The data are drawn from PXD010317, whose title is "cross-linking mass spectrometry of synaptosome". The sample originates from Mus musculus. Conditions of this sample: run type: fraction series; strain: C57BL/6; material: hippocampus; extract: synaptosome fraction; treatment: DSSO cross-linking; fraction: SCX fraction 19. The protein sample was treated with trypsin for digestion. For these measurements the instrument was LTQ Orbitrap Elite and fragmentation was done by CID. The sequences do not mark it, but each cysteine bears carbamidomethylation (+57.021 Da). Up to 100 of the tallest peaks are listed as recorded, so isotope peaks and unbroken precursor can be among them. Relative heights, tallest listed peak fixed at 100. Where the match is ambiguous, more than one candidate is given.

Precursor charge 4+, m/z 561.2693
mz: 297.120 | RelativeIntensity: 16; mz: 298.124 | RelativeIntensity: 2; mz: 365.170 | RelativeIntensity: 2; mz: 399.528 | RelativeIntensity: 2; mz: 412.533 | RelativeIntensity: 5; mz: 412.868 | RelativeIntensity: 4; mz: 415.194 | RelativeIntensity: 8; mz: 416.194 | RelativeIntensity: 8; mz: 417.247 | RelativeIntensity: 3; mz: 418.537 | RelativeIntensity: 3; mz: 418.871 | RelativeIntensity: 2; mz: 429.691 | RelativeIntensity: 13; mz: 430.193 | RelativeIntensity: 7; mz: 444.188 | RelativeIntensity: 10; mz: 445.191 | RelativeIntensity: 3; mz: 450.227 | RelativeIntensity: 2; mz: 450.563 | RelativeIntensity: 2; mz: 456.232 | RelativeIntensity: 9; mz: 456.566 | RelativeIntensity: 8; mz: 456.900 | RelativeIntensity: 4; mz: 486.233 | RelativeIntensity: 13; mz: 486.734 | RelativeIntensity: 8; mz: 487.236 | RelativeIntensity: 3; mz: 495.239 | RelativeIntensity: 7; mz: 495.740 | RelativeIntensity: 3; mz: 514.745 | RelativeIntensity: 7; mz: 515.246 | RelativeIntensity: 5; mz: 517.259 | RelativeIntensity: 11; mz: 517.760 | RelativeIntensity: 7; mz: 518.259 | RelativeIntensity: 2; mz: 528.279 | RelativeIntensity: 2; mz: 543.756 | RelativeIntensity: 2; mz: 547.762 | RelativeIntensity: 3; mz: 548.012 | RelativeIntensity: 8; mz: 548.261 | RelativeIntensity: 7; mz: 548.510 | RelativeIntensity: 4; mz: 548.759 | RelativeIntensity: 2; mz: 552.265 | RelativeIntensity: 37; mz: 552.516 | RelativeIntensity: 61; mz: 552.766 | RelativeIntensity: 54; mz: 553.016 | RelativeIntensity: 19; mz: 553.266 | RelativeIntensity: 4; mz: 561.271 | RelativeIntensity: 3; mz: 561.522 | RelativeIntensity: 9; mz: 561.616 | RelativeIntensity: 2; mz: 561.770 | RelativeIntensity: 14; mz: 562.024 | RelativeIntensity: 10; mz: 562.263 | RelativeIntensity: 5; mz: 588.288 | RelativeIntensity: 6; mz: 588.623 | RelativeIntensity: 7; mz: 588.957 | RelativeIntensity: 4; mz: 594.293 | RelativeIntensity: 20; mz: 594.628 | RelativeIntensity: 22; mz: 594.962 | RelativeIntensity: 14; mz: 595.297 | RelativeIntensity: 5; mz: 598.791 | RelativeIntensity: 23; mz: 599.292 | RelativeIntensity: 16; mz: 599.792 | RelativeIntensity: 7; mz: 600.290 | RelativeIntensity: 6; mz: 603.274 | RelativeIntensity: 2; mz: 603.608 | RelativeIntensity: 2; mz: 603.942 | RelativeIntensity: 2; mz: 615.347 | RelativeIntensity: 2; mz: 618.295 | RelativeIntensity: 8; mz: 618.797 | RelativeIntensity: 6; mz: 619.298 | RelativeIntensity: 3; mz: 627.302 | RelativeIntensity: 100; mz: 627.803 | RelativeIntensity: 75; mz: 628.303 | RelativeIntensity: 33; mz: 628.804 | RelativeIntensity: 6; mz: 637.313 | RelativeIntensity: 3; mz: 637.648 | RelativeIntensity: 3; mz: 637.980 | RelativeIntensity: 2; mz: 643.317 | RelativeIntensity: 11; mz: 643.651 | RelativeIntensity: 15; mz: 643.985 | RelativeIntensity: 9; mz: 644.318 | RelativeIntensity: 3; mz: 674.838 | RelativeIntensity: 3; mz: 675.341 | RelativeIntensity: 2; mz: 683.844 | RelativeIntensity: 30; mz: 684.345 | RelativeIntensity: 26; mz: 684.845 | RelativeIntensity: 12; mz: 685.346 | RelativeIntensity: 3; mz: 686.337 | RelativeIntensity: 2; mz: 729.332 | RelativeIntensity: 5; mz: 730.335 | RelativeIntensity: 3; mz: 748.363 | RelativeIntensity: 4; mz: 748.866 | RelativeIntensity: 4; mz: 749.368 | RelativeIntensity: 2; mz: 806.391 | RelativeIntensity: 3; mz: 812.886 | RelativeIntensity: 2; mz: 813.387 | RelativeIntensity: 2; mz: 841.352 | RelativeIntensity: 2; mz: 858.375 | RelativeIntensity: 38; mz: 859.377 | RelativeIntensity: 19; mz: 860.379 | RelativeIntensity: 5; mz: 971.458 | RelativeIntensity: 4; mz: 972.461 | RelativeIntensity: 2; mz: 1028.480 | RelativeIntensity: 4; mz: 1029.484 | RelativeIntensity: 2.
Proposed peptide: EGQFREELGYDRM[+15.9949]PTLER, probability 99%
Mods: oxidation on M13
Explained intensity: 70%
From protein: Membrane protein MLC1 (Mlc1, Q8VHK5)
Protein positions: 4-21
Organism: Mus musculus
Residues whose order the peaks leave open: E1-Q3, D11-M13, P14-T15, L16-R18
Annotation:
b_3-H2O+	297.120
b_3-H2O+ iso1	298.124
b_6-H2O++	365.170
y_9+++	399.528
REE internal	415.194
y_3+	417.247
y_10+++	418.537
y_10+++ iso1	418.871
b_7-H2O++	429.691
b_7-H2O++ iso1	430.193
b_4-H2O+	444.188
b_4-H2O+ iso1	445.191
y_11+++	456.232
y_11+++ iso1	456.566
y_11+++ iso2	456.900
b_8-H2O++	486.233
b_8-H2O++ iso1	486.734
b_8-H2O++ iso2	487.236
b_8++	495.239
b_8++ iso1	495.740
b_9-H2O++	514.745
b_9-H2O++ iso1	515.246
y_8++	517.259
y_8++ iso1	517.760
y_8++ iso2	518.259
REEL internal	528.279
precursor++++	561.271
FREE internal	562.263
y_14+++	594.293
y_14+++ iso1	594.628
y_14+++ iso2	594.962
y_14+++ iso3	595.297
y_9++	598.791
y_9++ iso1	599.292
y_9++ iso2	599.792
y_9++ iso3	600.290
y_5+	615.347
b_5+	618.295
b_5+ iso1	619.298
y_10++	627.302
y_10++ iso1	627.803
y_10++ iso2	628.303
y_10++ iso3	628.804
y_15+++	643.317
y_15+++ iso1	643.651
y_15+++ iso2	643.985
y_15+++ iso3	644.318
y_11-H2O++	674.838
y_11-H2O++ iso1	675.341
y_11++	683.844
y_11++ iso1	684.345
y_11++ iso2	684.845
y_11++ iso3	685.346
b_6-H2O+	729.332
b_6-H2O+ iso1	730.335
y_12++	748.363
y_12++ iso1	748.866
y_12++ iso2	749.368
y_13++	812.886
y_13++ iso1	813.387
b_7-H2O+	858.375
b_7-H2O+ iso1	859.377
b_7-H2O+ iso2	860.379
b_8-H2O+	971.458
b_8-H2O+ iso1	972.461